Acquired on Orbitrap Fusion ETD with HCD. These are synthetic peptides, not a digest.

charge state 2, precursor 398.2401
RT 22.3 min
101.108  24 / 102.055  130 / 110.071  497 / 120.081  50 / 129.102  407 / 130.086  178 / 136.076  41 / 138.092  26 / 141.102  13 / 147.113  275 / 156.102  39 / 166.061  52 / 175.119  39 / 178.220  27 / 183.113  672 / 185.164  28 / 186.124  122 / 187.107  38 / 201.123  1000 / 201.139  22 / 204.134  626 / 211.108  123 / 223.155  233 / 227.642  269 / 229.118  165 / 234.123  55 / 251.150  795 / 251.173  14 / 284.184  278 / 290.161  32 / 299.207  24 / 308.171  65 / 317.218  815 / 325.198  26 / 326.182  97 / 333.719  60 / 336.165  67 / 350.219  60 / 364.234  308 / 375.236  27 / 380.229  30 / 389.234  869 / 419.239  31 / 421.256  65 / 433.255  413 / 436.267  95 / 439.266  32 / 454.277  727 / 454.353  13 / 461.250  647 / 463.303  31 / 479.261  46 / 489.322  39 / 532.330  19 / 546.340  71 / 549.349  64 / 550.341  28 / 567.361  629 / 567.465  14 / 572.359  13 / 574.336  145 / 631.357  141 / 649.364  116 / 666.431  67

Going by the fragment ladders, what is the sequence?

Precursor at m/z 398.2401 and 2+, hence neutral mass 794.466 Da.

From the C-terminus, the y series, with water plus one proton (19.018) as its origin:
y1 147.113: +128.095 = K
y2 204.134: +57.021 = G
y3 317.218: +113.084 = L/I
y4 454.277: +137.059 = H
y5 567.361: +113.084 = L/I
y6 666.431: +99.070 = V
From: last y ion; to: whole peptide (MH+); difference: 129.04 = E

We read the b series from the N-terminus, starting from a proton (1.007):
b2 229.118: +228.111 = a gap that could be D + L/I, or E + V, or M + P
b4 479.261: +250.143 = a gap that could be H + L/I
b6 649.364: +170.103 = a gap that could be A + V, or G + L/I
From: last b ion; to: whole peptide (MH+ - H2O); difference: 128.10 = K

The spectrum matches EVLHLGK, whose calculated mass is 794.465 Da. The steps do not tell L from I, so the letters chosen there are not shown by the ladders.

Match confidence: 99%
Peak labels:
mz,ion
101.108,imm. K
102.055,a1
110.071,imm. H
129.102,y1-18
130.086,y1-17
147.113,y1
186.124,y2-18
187.107,y2-17
201.123,a2
204.134,y2
211.108,b2-18
223.155,internal LH-28
227.642,y4^2
229.118,b2
251.150,internal LH
284.184,y5^2
299.207,y3-18
308.171,internal HLG
317.218,y3
333.719,y6^2
350.219,internal VLH
364.234,internal LHL
389.234,p-18^2
421.256,internal LHLG
436.267,y4-18
454.277,y4
461.250,b4-18
463.303,internal VLHL
479.261,b4
567.361,y5
574.336,b5-18
631.357,b6-18
649.364,b6
666.431,y6